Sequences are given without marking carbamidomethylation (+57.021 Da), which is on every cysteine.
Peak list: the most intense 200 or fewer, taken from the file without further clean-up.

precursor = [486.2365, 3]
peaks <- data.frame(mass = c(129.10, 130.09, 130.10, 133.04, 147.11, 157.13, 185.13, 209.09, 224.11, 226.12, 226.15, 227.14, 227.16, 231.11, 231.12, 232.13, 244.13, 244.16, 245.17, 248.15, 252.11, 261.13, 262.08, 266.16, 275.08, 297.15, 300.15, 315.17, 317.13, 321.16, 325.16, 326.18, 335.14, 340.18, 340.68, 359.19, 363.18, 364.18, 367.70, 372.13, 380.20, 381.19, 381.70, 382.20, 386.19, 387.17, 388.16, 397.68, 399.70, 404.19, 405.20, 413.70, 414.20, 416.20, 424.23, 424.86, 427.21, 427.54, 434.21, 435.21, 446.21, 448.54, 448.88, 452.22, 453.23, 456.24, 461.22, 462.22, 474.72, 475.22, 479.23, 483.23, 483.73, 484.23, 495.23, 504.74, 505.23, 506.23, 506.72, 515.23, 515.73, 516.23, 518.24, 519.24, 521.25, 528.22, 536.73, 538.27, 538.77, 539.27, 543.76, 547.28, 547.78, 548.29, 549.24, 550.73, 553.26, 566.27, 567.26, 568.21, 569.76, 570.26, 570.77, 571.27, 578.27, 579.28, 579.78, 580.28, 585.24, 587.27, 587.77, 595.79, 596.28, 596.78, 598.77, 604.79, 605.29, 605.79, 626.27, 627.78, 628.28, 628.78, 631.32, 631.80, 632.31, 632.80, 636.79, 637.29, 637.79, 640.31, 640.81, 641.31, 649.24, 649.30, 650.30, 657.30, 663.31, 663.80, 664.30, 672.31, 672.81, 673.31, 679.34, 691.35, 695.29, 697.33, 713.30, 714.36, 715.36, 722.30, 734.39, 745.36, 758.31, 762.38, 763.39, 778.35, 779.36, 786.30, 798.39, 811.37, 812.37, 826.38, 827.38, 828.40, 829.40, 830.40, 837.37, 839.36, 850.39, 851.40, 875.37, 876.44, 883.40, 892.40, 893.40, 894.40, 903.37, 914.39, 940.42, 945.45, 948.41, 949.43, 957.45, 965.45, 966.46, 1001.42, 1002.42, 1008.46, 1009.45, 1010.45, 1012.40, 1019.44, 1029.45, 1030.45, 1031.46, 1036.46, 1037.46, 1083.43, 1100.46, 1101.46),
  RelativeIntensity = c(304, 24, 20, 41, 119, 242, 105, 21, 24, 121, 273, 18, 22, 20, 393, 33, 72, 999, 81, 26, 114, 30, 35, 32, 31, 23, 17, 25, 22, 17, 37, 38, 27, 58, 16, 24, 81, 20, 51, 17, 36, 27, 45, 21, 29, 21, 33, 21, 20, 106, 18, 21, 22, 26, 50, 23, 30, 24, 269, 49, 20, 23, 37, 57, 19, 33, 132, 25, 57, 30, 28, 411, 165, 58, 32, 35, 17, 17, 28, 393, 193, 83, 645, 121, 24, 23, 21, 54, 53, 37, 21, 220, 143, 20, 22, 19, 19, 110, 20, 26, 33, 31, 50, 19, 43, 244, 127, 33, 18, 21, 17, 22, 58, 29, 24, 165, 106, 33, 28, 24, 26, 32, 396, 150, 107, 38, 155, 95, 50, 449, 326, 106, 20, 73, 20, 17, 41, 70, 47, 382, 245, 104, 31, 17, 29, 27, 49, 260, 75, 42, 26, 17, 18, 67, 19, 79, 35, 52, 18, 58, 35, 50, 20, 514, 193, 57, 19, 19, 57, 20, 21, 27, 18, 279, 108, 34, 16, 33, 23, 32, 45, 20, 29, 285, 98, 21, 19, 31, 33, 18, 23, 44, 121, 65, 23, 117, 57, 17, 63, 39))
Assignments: 129.10 is y1-H2O, 130.09 is y1-NH3, 130.10 is y1-H2O isotope, 133.04 is immonium C(cam), 147.11 is y1, 157.13 is a2, 185.13 is b2, 224.11 is int HN-CO, 226.15 is y2-H2O, 227.14 is y2-NH3, 227.16 is y2-H2O isotope, 231.11 is y4^2+, 244.13 is int DK, 244.16 is y2, 245.17 is y2 isotope, 252.11 is int HN, 261.13 is int M[Oxidation]L, 262.08 is int NM[Oxidation], 266.16 is int KH, 275.08 is int GGC, 300.15 is b3, 315.17 is int ADK, 340.18 is b6^2+, 340.68 is b6^2+ isotope, 372.13 is int GGCP, 380.20 is int KHN, 381.19 is int DKH, 386.19 is y3-H2O, 387.17 is y3-NH3, 388.16 is int LGGC, 404.19 is y3, 405.20 is y3 isotope, 413.70 is b7^2+, 414.20 is b7^2+ isotope, 424.86 is y11^3+, 448.54 is y12^3+, 448.88 is y12^3+ isotope, 452.22 is int ADKH, 453.23 is int ADKH isotope, 461.22 is y4, 462.22 is y4 isotope, 483.23 is y9-CH4SO^2+, 483.73 is y9-CH4SO^2+ isotope, 484.23 is y9-CH4SO^2+ 2nd isotope, 495.23 is int DKHN, 506.72 is y9-NH3^2+, 515.23 is y9^2+, 515.73 is y9^2+ isotope, 516.23 is y9^2+ 2nd isotope, 518.24 is y5, 519.24 is y5 isotope, 547.28 is y10-CH4SO^2+, 547.78 is y10-CH4SO^2+ isotope, 548.29 is y10-CH4SO^2+ 2nd isotope, 570.77 is y10-NH3^2+, 571.27 is y10-NH3^2+ isotope, 579.28 is y10^2+, 579.78 is y10^2+ isotope, 580.28 is y10^2+ 2nd isotope, 604.79 is y11-CH4SO^2+, 605.29 is y11-CH4SO^2+ isotope, 605.79 is y11-CH4SO^2+ 2nd isotope, 627.78 is y11-H2O^2+, 628.28 is y11-NH3^2+, 628.78 is y11-NH3^2+ isotope, 631.32 is y6, 636.79 is y11^2+, 637.29 is y11^2+ isotope, 637.79 is y11^2+ 2nd isotope, 640.31 is y12-CH4SO^2+, 640.81 is y12-CH4SO^2+ isotope, 641.31 is y12-CH4SO^2+ 2nd isotope, 663.31 is y12-H2O^2+, 663.80 is y12-NH3^2+, 664.30 is y12-NH3^2+ isotope, 672.31 is y12^2+, 672.81 is y12^2+ isotope, 673.31 is y12^2+ 2nd isotope, 679.34 is b6, 714.36 is y7-CH4SO, 715.36 is y7-CH4SO isotope, 762.38 is b7-CH4SO, 763.39 is b7-CH4SO isotope, 778.35 is y7, 779.36 is y7 isotope, 798.39 is a7, 826.38 is b7, 827.38 is b7 isotope, 828.40 is y8-CH4SO, 829.40 is y8-CH4SO isotope, 830.40 is y8-CH4SO 2nd isotope, 875.37 is y8-NH3, 892.40 is y8, 893.40 is y8 isotope, 894.40 is y8 2nd isotope, 965.45 is y9-CH4SO, 966.46 is y9-CH4SO isotope, 1029.45 is y9, 1030.45 is y9 isotope, 1031.46 is y9 2nd isotope
Suggested sequence: IADKHNM[Oxidation]LGGCPK
ID confidence: 99%
Chemical formula: C60H101N19O19S2
Matched intensity: 74%
Cleavages seen: 12 of 12
Taxon: Schistosoma japonicum
Residues the ladder does not order: none

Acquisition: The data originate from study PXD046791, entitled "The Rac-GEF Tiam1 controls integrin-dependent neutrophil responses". Sample species: Mus musculus. Digested with trypsin. Note that the data were acquired on Orbitrap Fusion Lumos with HCD fragmentation.